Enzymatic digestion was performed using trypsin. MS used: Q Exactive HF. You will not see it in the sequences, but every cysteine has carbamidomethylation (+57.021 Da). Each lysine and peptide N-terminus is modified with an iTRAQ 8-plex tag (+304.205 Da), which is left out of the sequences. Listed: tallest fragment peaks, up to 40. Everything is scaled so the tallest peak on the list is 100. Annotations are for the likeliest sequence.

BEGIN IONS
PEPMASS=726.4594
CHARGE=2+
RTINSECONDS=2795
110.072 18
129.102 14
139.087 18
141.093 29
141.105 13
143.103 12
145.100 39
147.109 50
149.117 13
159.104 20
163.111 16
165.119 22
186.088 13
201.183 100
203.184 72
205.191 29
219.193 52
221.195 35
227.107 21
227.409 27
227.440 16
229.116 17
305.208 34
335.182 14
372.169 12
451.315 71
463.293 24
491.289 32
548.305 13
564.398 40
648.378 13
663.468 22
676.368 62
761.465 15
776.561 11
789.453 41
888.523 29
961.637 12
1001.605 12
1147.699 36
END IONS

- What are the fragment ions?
  451.315: y1
564.398: y2
663.468: y3
776.561: y4
961.637: y6
491.289: b1
548.305: b2
676.368: b3
789.453: b4
888.523: b5
1001.605: b6
463.293: a1
648.378: a3

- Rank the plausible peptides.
  WGQIVLK, very strong

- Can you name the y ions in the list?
  y1, y2, y3, y4 and y6.

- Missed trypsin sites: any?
  No, none.

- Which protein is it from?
  Aminopeptidase B (RNPEP, A0A452FFA7), residues 602 to 608 (not unique: other genes encoding it, 2).